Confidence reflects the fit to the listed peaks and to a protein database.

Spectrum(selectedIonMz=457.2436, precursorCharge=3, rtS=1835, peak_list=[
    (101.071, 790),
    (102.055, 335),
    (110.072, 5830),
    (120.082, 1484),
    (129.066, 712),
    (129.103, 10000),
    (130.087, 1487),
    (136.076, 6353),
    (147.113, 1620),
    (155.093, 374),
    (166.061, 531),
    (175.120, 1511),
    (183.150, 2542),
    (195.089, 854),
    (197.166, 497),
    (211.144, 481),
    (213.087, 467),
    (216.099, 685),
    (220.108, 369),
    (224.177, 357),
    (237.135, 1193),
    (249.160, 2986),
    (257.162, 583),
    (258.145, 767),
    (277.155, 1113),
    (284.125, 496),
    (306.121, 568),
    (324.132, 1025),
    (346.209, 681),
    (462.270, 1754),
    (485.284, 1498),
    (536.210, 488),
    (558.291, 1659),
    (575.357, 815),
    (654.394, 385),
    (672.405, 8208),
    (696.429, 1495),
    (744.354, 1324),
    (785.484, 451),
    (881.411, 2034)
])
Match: IYLVHGEPDAQK
Probability correct: 99%
Molecular formula: C62H96N16O19 | Theoretical neutral mass: 1368.7038 Da | Precursor mass error: +3.8 ppm | Matched intensity: 59% | Cleavages seen: 6 of 11 | Measured neutral mass: 1368.709 Da | Order not fixed by the main ion series: I1-Y2, L3-V4, G6-E7, P8-D9, A10-Q11
Fragment assignments:
- 101.071: Imm-Q
- 102.055: Imm-E
- 110.072: Imm-H
- 129.103: y1-H2O
- 130.087: y1-NH3
- 136.076: Imm-Y
- 147.113: y1
- 249.160: a2
- 257.162: y2-H2O
- 258.145: y2-NH3
- 277.155: b2
- 284.125: internal GEP
- 306.121: internal HGE-H2O
- 324.132: internal HGE
- 346.209: y3
- 558.291: y5
- 744.354: y7
- 881.411: y8

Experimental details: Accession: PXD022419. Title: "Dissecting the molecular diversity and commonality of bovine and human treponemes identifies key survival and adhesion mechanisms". Recorded for this sample: material: cell pellet. The digesting enzyme was trypsin. Source instrument: Q Exactive.